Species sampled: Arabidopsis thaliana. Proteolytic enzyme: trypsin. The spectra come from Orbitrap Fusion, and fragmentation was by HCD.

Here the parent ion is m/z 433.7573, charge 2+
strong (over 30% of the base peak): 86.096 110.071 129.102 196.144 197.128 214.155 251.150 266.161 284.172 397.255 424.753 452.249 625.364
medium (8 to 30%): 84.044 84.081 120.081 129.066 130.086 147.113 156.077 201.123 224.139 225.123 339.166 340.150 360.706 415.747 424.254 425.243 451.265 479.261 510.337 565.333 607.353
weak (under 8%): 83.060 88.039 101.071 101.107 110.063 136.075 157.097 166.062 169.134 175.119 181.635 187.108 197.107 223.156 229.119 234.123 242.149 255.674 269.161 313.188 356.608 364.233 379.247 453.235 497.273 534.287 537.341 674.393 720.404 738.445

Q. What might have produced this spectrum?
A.
  QIDILHK, probability 0.99

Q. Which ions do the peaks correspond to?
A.
84.044 → immonium Q-NH3
84.081 → immonium K-NH3
86.096 → immonium L/I
88.039 → immonium D
101.071 → a1
101.107 → immonium K
110.071 → immonium H
129.102 → y1-H2O
130.086 → y1-NH3
147.113 → y1
201.123 → ID-CO internal
214.155 → a2
223.156 → LH-CO internal
224.139 → b2-H2O
225.123 → b2-NH3
229.119 → ID internal
242.149 → b2
251.150 → LH internal
255.674 → y4++
266.161 → y2-H2O
284.172 → y2
313.188 → y5++
339.166 → b3-H2O
340.150 → b3-NH3
360.706 → b6++
364.233 → ILH internal
379.247 → y3-H2O
397.255 → y3
424.753 → parent-H2O++
425.243 → parent-NH3++
452.249 → b4-H2O
453.235 → b4-NH3
479.261 → DILH internal
510.337 → y4
565.333 → b5-H2O
607.353 → y5-H2O
625.364 → y5
720.404 → b6
738.445 → y6

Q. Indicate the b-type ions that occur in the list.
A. b2 and b6.

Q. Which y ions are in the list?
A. y1, y2, y3, y4, y5 and y6.

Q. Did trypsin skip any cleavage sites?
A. Zero missed sites.

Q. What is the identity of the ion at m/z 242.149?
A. The ion b2 gives the peak at m/z 242.149; it corresponds to the first 2 residues (QI), charge 1+.